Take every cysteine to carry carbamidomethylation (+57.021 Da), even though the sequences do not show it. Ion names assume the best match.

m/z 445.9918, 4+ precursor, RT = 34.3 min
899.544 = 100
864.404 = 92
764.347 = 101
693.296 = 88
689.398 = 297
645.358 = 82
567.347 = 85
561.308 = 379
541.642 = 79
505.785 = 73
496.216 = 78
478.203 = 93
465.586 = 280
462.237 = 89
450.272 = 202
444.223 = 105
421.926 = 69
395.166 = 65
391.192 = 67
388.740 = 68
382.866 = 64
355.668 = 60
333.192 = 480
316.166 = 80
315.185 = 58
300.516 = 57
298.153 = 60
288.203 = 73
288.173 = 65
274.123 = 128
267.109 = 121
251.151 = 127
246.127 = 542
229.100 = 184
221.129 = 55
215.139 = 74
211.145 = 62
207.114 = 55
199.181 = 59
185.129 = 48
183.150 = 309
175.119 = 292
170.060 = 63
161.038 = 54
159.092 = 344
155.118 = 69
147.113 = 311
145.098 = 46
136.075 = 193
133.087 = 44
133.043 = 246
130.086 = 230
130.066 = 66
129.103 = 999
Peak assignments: 147.11: y1 | 333.19: y2 | 462.24: y3 | 561.31: y4 | 689.40: y5 | 899.54: y7 | 450.27: y7^2+ | 300.52: y7^3+ | 465.59: y12^3+ | 274.12: b2 | 355.67: b6^2+ | 391.19: b7^2+ | 129.10: y1-18 | 130.09: y1-17 | 316.17: y2-17 | 444.22: y3-18 | 864.40: b8-18 | 133.04: a1 | 246.13: a2 | 183.15: PI-28 internal | 211.15: PI internal | 251.15: IH internal | 267.11: HE internal | 395.17: HEGA internal | 567.35: PIKVE internal | 159.09: immonium W
Sequence: CLIHEGATPIKVEWK 99%
Modifications: only the fixed ones; Molecular formula: C81H129N21O22S; Calculated monoisotopic mass: 1779.9342 Da; Explained intensity: 71%; Observed mass: 1779.938 Da; Stretches of unproven order: C1-L2, H4-G6, P9-I10

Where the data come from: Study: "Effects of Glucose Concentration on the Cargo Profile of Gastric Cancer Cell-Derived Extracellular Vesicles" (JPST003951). The biological source of the sample is Mus musculus. The sample: strain: GAN-KP gastric cancer cells; material: extracellular vesicles from conditioned medium. Enzyme used for proteolysis: trypsin. The peptides were measured on Q Exactive.